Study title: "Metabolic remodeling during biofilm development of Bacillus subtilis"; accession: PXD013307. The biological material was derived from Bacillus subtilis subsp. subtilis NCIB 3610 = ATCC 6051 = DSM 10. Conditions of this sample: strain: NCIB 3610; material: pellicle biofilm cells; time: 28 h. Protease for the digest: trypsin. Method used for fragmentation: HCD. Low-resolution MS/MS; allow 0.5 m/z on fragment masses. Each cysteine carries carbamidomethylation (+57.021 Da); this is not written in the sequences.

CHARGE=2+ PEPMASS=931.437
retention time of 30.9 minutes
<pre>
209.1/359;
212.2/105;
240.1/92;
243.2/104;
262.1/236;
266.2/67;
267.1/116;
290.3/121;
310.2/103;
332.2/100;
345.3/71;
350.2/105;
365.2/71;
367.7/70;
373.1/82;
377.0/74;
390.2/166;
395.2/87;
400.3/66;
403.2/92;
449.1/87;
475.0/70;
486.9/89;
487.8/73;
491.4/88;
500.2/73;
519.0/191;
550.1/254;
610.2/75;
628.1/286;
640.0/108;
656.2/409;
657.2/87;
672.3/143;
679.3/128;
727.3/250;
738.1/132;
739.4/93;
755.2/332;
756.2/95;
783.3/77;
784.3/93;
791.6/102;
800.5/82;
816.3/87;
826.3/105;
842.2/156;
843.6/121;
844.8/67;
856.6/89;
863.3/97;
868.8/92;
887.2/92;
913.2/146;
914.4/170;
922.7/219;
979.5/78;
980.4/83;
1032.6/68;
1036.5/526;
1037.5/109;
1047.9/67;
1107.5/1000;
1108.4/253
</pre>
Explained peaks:
262.1	b2
290.3	y2
373.1	b3-NH3
390.2	b3
403.2	y3
519.0	b4
550.1	y4
628.1	a5
656.2	b5
657.2	b5 M+1
672.3	y11++
679.3	y5
727.3	a6
755.2	b6
756.2	b6 M+1
826.3	b7
842.2	y6
922.7	precursor-H2O++
979.5	y7
1036.5	y8
1037.5	y8 M+1
1107.5	y9
1108.4	y9 M+1
Shortlist:
- FNQEHVAGHYEFLDR: 0.99
Mods: none | Bond coverage: 12 of 14 | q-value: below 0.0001 | Protein match: Uncharacterized protein YjpA (yjpA, O34446) | Residues: 14-28 | Observed mass: 1860.859 Da | Order not fixed by the main ion series: F1-N2, D14-R15